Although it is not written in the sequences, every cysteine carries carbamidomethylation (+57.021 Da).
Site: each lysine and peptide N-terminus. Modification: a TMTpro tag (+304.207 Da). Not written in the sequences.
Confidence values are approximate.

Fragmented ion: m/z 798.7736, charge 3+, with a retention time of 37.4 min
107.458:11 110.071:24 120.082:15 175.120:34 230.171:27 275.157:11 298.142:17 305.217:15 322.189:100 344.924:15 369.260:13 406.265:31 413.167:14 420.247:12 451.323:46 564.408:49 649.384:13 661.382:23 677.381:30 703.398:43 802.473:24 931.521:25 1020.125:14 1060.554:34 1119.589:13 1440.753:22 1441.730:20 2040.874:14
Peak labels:
451.323 y1 +K
564.408 y2 +I
406.265 b1 +T
703.398 b4 +PEA
802.473 b5 +V
1060.554 b7 +EE
298.142 internal-PEA
413.167 internal-PAED
305.217 intact tag
Call: TPEAVEEPAEDTSGIIK
Certainty: highly likely
Mods: only the fixed ones
Elemental formula: C92[13C]14H174N20[15N]4O37
Calculated monoisotopic mass: 2393.2823 Da
Bonds covered: 6 of 16
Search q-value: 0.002
Source protein: tRNA-dihydrouridine(20) synthase [NAD(P)+]-like (Dus2, Q9D7B1)
Residues: 338-354
Organism: Mus musculus
Order taken from the database: P2-A4, P8-I15

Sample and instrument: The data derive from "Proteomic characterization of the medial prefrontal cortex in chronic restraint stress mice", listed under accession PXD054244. The sample was prepared from Mus musculus. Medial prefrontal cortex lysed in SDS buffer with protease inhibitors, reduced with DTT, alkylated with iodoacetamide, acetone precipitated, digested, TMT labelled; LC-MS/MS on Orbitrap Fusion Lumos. Recorded for this sample: material: medial prefrontal cortex. Proteins were cut into peptides with trypsin. The data come from Orbitrap Fusion Lumos.